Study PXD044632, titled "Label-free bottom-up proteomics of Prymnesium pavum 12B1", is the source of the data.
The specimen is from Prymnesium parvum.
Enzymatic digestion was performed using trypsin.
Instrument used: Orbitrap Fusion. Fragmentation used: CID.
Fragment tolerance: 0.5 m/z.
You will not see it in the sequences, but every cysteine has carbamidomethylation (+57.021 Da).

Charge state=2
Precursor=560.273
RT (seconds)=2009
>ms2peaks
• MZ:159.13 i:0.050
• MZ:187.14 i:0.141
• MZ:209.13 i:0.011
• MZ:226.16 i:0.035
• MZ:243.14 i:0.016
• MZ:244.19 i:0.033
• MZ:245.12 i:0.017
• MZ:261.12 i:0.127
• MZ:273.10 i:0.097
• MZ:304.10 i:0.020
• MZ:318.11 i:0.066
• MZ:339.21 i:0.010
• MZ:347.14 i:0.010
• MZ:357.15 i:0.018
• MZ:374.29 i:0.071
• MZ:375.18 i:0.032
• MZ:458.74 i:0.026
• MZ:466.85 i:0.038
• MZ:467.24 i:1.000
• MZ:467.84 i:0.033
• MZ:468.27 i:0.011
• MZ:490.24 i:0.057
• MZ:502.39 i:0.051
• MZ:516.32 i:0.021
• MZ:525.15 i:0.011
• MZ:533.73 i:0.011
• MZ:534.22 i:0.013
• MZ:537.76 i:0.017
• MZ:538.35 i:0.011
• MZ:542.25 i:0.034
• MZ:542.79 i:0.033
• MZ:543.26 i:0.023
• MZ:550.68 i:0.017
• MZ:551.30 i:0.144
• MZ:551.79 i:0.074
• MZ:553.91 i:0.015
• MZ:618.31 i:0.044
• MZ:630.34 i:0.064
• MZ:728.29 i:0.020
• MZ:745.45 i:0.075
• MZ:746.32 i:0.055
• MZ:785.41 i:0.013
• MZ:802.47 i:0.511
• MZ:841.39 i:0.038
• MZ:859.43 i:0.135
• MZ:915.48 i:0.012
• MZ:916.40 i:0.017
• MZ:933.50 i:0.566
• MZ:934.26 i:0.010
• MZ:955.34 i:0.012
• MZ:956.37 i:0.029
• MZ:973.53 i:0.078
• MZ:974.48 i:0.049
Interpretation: SVMGDQQLNK, probability 99%
Mods: none | Chemical formula: C45H78N14O17S | Bonds covered: 8 of 9 | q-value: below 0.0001 | Protein's organism: Prymnesium parvum | Precursor neutral mass: 1118.531 Da | Order not shown by the fragments: S1-V2
Assigned peaks: {"261.12": "y2", "374.29": "y3", "502.39": "y4", "630.34": "y5", "745.45": "y6", "802.47": "y7", "933.50": "y8", "467.24": "y8^2", "187.14": "b2", "318.11": "b3", "375.18": "b4", "490.24": "b5", "618.31": "b6", "746.32": "b7", "859.43": "b8", "973.53": "b9", "244.19": "y2-NH3", "841.39": "b8-H2O", "956.37": "b9-NH3", "159.13": "a2", "551.30": "parent-H2O^2", "974.48": "b9 M+1"}